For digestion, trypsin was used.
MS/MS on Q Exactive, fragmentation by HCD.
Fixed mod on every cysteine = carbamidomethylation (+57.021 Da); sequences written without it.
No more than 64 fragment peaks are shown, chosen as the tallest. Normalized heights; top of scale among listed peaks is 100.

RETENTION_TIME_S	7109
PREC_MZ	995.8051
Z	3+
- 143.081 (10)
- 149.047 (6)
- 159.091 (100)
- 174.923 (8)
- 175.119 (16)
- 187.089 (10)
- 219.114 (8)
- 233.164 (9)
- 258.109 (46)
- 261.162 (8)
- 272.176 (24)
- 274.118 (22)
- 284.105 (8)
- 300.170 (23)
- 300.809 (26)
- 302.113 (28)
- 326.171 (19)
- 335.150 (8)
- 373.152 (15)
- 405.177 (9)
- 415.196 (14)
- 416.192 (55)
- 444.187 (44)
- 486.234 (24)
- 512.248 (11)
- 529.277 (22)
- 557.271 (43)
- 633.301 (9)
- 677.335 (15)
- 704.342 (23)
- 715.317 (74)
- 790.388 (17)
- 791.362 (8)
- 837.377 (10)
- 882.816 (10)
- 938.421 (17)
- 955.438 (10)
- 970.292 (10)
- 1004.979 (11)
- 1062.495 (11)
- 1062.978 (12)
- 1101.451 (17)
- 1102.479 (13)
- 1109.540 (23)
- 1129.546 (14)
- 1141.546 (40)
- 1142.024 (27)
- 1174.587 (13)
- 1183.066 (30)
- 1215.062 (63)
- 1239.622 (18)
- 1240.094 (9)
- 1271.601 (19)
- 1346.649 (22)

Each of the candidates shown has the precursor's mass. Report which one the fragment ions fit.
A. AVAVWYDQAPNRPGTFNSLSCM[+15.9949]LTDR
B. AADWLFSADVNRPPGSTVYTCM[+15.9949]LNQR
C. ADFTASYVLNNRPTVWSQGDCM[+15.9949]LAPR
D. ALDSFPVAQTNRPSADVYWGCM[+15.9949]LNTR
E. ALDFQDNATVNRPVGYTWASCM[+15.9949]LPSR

AADWLFSADVNRPPGSTVYTCM[+15.9949]LNQR, choice B. Counting the matched b and y ions gives 1 for A, 17 for B, 2 for C, 1 for D and 1 for E.

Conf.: 0.99
Fragment ions: b2 at 143.081, Imm-W at 159.091, y1 at 175.119, b3 at 258.109, internal WL-CO at 272.176, internal DW-CO at 274.118, internal WL at 300.170, internal DW at 302.113, internal ADW at 373.152, internal DWL at 415.196, a4 at 416.192, b4 at 444.187, internal ADWL at 486.234, a5 at 529.277, b5 at 557.271, y5 at 677.335, b6 at 704.342, b15-H2O++ at 790.388, b7 at 791.362, y6 at 837.377, y7 at 938.421, y16++ at 955.438, y17++ at 1004.979, y18++ at 1062.495, y20-CH4SO++ at 1109.540, y20++ at 1141.546, y21-CH4SO++ at 1183.066, y21++ at 1215.062, y22++ at 1271.601, b12 at 1346.649